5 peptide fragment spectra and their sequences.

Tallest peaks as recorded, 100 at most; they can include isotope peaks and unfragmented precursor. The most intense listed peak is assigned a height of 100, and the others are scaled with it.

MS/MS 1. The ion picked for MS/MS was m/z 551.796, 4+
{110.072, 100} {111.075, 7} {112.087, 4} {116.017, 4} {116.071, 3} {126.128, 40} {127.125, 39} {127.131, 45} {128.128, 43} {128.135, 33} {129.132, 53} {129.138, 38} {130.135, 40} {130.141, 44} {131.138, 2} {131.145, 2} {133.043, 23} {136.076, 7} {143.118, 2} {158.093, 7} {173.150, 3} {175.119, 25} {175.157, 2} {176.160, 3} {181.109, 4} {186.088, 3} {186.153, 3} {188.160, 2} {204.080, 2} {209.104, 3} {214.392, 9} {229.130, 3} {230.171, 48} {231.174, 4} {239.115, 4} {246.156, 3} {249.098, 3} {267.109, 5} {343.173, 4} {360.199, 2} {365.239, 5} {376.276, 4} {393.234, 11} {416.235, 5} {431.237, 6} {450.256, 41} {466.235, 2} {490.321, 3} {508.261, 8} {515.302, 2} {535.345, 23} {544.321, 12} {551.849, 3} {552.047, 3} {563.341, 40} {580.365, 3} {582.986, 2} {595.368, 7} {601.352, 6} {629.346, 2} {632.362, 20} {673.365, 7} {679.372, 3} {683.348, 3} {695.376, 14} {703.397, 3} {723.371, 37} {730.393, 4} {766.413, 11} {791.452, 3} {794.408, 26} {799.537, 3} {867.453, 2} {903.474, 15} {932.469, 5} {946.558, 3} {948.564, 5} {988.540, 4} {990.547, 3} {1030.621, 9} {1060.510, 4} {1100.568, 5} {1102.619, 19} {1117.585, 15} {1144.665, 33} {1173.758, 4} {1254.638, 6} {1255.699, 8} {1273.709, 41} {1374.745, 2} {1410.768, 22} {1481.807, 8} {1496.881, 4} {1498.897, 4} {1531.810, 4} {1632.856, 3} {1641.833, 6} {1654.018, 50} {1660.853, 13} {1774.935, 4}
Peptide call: [TMT6plex]-YGIC[Carbamidomethyl]AHENK[TMT6plex]ELANAR
Assignment confidence: 0.99
Also possible: none close
Taxon: Homo sapiens
Marked peaks: 110.072 is H immonium | 129.132 is reporter ion | 230.171 is whole tag | 127.131 is reporter ion | 130.141 is reporter ion | 128.128 is reporter ion | 450.256 is b2 | 1273.709 is y9 | 126.128 is reporter ion | 130.135 is reporter ion | 563.341 is b3 | 127.125 is reporter ion | 129.138 is reporter ion | 723.371 is b4 | 128.135 is reporter ion | 1144.665 is y8 | 794.408 is b5 | 175.119 is y1 | 133.043 is C(cam) immonium | 535.345 is a3 | 1410.768 is y10 | 695.376 is a4 | 1660.853 is b10 | 544.321 is y5 | 766.413 is b9++ | 393.234 is b1 | 1030.621 is y7 | 1481.807 is y11 | 1255.699 is y9-H2O | 673.365 is y6 | 136.076 is Y immonium | 158.093 is y1-NH3 | 111.075 is H immonium M+1 | 431.237 is y4 | 1641.833 is y12 | 601.352 is int(ENK[TMT6plex]) | 365.239 is a1 | 267.109 is int(HE) | 181.109 is int(AH-CO) | 1531.810 is b9 | 112.087 is R-NH3 immonium | 343.173 is y3-NH3 | 231.174 is whole tag M+1 | 730.393 is int(ENK[TMT6plex]E) | 1060.510 is b7 | 239.115 is int(HE-CO) | 209.104 is int(AH) | 1632.856 is a10 | 229.130 is y2-NH3 | 246.156 is y2 | 186.088 is int(AN) | 249.098 is int(HE-H2O) | 131.138 is reporter ion | 466.235 is b6++ | 360.199 is y3 | 131.145 is reporter ion

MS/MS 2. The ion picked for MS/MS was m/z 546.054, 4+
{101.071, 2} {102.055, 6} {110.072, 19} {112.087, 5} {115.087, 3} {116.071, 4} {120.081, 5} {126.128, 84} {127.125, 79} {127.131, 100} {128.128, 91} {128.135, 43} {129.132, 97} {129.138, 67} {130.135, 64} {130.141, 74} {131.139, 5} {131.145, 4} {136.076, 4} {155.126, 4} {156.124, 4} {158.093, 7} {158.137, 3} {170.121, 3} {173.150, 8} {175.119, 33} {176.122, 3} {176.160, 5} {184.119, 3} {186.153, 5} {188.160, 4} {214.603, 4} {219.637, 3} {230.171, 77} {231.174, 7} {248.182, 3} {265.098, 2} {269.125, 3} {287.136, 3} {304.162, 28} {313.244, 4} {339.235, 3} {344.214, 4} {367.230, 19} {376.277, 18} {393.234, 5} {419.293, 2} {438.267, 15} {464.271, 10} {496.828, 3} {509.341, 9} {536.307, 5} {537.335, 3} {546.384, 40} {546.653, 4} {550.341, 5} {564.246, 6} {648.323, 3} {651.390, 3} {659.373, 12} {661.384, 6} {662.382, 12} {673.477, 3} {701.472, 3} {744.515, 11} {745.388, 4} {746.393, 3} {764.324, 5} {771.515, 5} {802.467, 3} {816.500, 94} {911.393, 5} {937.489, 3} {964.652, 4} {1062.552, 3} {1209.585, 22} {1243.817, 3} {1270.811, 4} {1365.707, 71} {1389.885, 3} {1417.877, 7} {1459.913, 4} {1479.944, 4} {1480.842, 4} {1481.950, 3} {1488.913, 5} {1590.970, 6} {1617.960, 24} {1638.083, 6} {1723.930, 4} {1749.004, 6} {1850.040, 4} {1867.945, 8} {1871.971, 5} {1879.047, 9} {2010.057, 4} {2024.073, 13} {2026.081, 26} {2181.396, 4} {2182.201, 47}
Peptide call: [TMT6plex]-NK[TMT6plex]DPK[TMT6plex]FAEMEER
Assignment confidence: 0.99
Also possible: none close
Taxon: Homo sapiens
Marked peaks: 127.131 is reporter ion | 129.132 is reporter ion | 816.500 is b3 | 128.128 is reporter ion | 126.128 is reporter ion | 127.125 is reporter ion | 230.171 is whole tag | 130.141 is reporter ion | 1365.707 is y9 | 129.138 is reporter ion | 130.135 is reporter ion | 128.135 is reporter ion | 175.119 is y1 | 304.162 is y2 | 1617.960 is b8 | 1417.877 is b6 | 158.093 is y1-NH3 | 231.174 is whole tag M+1 | 564.246 is y4 | 102.055 is E immonium | 1749.004 is b9 | 120.081 is F immonium | 112.087 is R-NH3 immonium | 764.324 is y6 | 1488.913 is b7 | 911.393 is y7 | 131.139 is reporter ion | 131.145 is reporter ion | 1270.811 is b5 | 344.214 is b1 | 673.477 is a2 | 1389.885 is a6 | 287.136 is y2-NH3 | 802.467 is int(PK[TMT6plex]FAE) | 701.472 is b2 | 176.122 is y1 M+1

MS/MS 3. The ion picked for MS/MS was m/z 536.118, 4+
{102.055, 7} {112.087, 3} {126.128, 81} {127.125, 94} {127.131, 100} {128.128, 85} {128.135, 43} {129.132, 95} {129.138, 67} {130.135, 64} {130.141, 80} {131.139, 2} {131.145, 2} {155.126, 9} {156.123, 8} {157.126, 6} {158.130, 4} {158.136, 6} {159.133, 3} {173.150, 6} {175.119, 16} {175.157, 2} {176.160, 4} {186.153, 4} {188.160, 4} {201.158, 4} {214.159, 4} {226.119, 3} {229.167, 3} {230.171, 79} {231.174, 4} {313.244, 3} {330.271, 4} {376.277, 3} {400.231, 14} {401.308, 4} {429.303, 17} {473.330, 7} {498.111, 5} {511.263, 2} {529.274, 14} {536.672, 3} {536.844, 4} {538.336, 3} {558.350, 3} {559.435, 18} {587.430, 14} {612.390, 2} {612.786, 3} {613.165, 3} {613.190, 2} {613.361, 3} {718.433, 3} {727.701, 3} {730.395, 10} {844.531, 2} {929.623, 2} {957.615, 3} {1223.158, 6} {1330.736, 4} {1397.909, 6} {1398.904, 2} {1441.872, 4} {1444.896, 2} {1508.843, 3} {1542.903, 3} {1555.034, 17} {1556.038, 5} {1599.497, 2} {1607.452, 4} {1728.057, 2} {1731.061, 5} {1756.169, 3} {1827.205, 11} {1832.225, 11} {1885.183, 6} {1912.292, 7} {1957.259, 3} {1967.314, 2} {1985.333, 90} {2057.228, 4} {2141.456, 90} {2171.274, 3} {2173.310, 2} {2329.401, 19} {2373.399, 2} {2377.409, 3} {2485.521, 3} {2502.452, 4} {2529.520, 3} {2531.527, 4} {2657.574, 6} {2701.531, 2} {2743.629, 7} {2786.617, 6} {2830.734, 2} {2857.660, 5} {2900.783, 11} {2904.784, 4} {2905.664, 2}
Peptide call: [TMT6plex]-K[TMT6plex]PAGAAK[TMT6plex]K[TMT6plex]PK[TMT6plex]
Assignment confidence: 0.90
Also possible: none close
Marked peaks: 127.131 is reporter ion | 129.132 is reporter ion | 127.125 is reporter ion | 2141.456 is prec | 128.128 is reporter ion | 126.128 is reporter ion | 130.141 is reporter ion | 230.171 is whole tag | 129.138 is reporter ion | 130.135 is reporter ion | 128.135 is reporter ion | 559.435 is a1 | 1555.034 is y9 | 587.430 is b1 | 473.330 is y2 | 1556.038 is y9 M+1 | 231.174 is whole tag M+1 | 376.277 is y1 | 131.145 is reporter ion | 131.139 is reporter ion

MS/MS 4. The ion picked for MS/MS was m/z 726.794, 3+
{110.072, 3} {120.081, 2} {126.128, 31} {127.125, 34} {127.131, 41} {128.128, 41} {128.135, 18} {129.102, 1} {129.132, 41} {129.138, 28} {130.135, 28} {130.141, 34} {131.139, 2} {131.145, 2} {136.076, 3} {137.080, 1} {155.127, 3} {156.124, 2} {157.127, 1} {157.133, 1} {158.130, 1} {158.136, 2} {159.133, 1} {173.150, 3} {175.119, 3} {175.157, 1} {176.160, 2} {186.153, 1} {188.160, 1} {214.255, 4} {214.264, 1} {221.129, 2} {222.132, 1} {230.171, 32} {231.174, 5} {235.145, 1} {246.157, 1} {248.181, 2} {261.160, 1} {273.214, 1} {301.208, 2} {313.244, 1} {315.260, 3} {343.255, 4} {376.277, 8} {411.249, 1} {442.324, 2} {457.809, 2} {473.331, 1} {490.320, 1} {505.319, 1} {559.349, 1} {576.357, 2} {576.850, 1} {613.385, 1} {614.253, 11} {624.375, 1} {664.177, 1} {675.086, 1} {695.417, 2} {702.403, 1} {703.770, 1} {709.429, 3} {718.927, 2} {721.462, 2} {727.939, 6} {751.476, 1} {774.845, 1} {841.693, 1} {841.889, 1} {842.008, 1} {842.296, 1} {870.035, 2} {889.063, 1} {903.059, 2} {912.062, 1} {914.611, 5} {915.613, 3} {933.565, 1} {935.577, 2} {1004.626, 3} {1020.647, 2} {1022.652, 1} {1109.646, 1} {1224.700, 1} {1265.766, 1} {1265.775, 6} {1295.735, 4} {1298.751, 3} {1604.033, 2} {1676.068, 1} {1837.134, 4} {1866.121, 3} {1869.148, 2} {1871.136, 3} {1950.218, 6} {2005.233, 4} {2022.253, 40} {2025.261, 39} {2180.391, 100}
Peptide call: [TMT6plex]-IVK[TMT6plex]DLMSK[TMT6plex]AEK[TMT6plex]
Assignment confidence: 0.90
Also possible: none close
Taxon: Homo sapiens
Marked peaks: 129.132 is reporter ion | 128.128 is reporter ion | 127.131 is reporter ion | 127.125 is reporter ion | 130.141 is reporter ion | 230.171 is whole tag | 126.128 is reporter ion | 130.135 is reporter ion | 129.138 is reporter ion | 128.135 is reporter ion | 376.277 is y1 | 914.611 is b4 | 231.174 is whole tag M+1 | 343.255 is b1 | 915.613 is b4 M+1 | 315.260 is a1 | 131.139 is reporter ion | 442.324 is b2 | 131.145 is reporter ion | 576.357 is y3 | 1020.647 is y5 | 457.809 is b4++ | 624.375 is y7-NH3++ | 505.319 is y2

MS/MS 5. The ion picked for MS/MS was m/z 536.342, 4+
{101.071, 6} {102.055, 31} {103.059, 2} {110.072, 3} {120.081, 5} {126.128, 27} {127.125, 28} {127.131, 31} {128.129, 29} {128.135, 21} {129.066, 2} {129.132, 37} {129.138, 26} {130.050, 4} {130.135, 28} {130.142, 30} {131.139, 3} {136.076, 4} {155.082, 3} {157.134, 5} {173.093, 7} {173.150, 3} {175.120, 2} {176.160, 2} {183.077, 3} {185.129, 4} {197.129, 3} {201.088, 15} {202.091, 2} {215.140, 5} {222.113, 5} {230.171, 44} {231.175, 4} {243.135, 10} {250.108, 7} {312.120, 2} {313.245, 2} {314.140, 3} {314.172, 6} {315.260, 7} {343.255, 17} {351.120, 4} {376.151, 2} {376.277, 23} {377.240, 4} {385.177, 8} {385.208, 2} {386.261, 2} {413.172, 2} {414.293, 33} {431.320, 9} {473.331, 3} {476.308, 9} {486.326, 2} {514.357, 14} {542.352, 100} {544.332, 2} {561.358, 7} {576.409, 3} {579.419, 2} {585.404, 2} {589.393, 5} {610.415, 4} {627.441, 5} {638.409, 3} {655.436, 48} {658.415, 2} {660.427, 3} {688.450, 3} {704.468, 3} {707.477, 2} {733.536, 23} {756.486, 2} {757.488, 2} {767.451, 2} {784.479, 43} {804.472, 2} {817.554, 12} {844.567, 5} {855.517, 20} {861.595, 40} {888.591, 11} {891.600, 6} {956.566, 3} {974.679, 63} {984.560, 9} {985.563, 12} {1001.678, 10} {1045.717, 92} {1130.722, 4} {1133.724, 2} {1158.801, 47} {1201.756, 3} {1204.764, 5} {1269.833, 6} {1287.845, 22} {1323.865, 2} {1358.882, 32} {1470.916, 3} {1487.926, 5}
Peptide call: [TMT6plex]-IAQLEAELALQK[TMT6plex]K[TMT6plex]
Assignment confidence: 0.99
Also possible: none close
Taxon: Homo sapiens
Marked peaks: 542.352 is b3 | 1045.717 is y5 | 974.679 is y4 | 655.436 is b4 | 1158.801 is y6 | 230.171 is whole tag | 784.479 is b5 | 861.595 is y3 | 129.132 is reporter ion | 414.293 is b2 | 1358.882 is y8 | 127.131 is reporter ion | 102.055 is E immonium | 130.142 is reporter ion | 128.129 is reporter ion | 127.125 is reporter ion | 130.135 is reporter ion | 126.128 is reporter ion | 129.138 is reporter ion | 376.277 is y1 | 733.536 is y2 | 1287.845 is y7 | 128.135 is reporter ion | 855.517 is b6 | 343.255 is b1 | 201.088 is int(EA) | 514.357 is a3 | 243.135 is int(LE) | 984.560 is b7 | 315.260 is a1 | 173.093 is int(EA-CO) | 314.172 is int(LEA) | 101.071 is Q immonium | 1269.833 is y7-H2O | 627.441 is a4 | 215.140 is int(LE-CO) | 1487.926 is y9 | 844.567 is y3-NH3 | 157.134 is int(LA-CO) | 185.129 is int(LA) | 231.175 is whole tag M+1 | 638.409 is b4-NH3 | 183.077 is int(EA-H2O) | 956.566 is a7 | 131.139 is reporter ion | 486.326 is int(QK[TMT6plex]) | 103.059 is E immonium M+1 | 385.208 is int(AELA) | 767.451 is b5-NH3 | 202.091 is int(EA) M+1 | 756.486 is a5

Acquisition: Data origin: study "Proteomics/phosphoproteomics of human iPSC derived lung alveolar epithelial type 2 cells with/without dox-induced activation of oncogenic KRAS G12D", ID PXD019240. The origin of the sample is Homo sapiens. For digestion, trypsin was used. What were the spectra measured on? Q Exactive HF-X. Charge deconvolution was applied to those fragments whose charge was readable.